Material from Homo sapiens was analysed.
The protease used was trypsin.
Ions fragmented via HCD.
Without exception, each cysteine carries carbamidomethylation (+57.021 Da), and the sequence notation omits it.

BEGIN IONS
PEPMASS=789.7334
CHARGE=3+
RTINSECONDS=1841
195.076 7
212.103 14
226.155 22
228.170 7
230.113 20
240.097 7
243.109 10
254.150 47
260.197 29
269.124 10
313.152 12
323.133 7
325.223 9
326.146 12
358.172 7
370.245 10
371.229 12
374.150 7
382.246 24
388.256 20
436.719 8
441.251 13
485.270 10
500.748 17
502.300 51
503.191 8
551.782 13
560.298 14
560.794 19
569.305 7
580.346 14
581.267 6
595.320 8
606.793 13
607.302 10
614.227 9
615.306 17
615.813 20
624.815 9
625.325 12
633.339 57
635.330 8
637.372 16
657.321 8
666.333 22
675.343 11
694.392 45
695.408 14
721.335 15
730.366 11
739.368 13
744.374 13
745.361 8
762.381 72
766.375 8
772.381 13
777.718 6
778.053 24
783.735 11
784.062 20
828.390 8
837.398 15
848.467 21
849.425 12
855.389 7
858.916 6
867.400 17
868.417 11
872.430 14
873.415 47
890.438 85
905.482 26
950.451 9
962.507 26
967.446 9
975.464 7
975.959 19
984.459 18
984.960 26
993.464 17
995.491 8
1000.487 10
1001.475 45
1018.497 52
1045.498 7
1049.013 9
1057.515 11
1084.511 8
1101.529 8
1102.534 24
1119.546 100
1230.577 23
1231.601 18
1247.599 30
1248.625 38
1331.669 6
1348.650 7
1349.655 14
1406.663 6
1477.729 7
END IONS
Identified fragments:
212.103  internal GGP
226.155  a3
228.170  internal VK
230.113  internal TQ
243.109  internal NQ
254.150  b3
260.197  y2
269.124  internal GGPG
313.152  internal PTGG
325.223  internal PVK
326.146  internal PGGGG
358.172  internal QTQ
370.245  y3-H2O
371.229  y3-NH3
374.150  internal MNQ
382.246  b4
388.256  y3
485.270  y4-NH3
502.300  y4
503.191  internal QQ(deam)MN
551.782  b14-H2O^2
560.794  b14^2
580.346  b6
615.306  y10-H2O^2
615.813  b15-H2O^2
624.815  b15^2
633.339  y5
637.372  b7
666.333  b16-H2O^2
675.343  b16^2
694.392  b8
730.366  b17-H2O^2
739.368  b17^2
745.361  y6-NH3
762.381  y6
783.735  prec-H2O^3
784.062  prec-NH3^3
828.390  y16-H2O^2
837.398  y16^2
848.467  b10
858.916  b19-H2O^2
873.415  y7-NH3
890.438  y7
905.482  b11
962.507  b12
984.459  y20-H2O^2
984.960  y20-NH3^2
993.464  y20^2
1001.475  y8-NH3
1018.497  y8
1045.498  b22-H2O^2
1049.013  y21-NH3^2
1057.515  y21^2
1101.529  y9-H2O
1102.534  y9-NH3
1119.546  y9
1230.577  y10-NH3
1231.601  b15-NH3
1247.599  y10
1248.625  b15
1331.669  b16-H2O
1348.650  y11
1477.729  b17
Shortlist:
1) GPVKPTGGPGGGGTQTQQQ(deam)MNQLK [almost certain, 98%]
Mods: deamidation on Q19 | Calculated monoisotopic mass: 2366.1649 Da | Error: +5.7 ppm | Bonds covered: 18 of 23 | Protein: Probable ATP-dependent RNA helicase DDX6 (DDX6, P26196) | Residues: 23-46 | Stretches of unproven order: G1-V3, P5-T6, P9-G10, L23-K24